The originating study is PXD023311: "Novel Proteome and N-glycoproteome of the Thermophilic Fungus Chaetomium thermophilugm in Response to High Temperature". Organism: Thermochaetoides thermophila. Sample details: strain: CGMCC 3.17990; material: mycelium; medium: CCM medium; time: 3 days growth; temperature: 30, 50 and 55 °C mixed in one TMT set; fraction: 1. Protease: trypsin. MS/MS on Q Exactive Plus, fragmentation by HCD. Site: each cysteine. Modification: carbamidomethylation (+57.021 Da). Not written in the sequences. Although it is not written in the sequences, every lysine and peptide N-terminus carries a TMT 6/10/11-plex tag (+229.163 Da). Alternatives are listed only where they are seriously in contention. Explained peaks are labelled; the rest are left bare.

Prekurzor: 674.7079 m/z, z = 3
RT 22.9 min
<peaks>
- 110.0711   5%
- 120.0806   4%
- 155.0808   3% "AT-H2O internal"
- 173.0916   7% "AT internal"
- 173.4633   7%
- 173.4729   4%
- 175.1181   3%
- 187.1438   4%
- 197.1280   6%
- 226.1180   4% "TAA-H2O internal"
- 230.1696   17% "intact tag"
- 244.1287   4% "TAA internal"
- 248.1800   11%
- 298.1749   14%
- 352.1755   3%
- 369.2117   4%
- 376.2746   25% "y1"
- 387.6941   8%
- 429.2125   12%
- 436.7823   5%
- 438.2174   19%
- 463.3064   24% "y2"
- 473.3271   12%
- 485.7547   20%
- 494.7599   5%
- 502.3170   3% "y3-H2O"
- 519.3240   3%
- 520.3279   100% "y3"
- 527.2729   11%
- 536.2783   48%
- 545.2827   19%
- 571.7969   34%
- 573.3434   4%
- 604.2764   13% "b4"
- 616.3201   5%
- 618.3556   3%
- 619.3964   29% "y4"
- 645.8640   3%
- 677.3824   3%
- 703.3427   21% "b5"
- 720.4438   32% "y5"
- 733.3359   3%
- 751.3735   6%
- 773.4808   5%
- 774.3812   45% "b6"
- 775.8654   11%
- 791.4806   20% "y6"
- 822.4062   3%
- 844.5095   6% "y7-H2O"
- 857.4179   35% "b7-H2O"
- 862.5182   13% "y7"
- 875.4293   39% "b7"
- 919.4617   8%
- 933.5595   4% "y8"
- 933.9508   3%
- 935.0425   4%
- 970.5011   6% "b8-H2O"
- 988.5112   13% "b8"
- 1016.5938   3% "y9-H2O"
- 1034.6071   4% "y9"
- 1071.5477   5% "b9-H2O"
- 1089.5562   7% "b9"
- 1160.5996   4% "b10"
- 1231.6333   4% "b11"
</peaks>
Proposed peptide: GSDDVATITAAATVGSK
Conf.: almost certain
PTMs: only the fixed ones
Calculated mass: 2021.1046 Da
Precursor error: -1.4 ppm
Matched intensity: 60%
Neutral mass: 2021.102 Da
Residues whose order the peaks leave open: G1-D4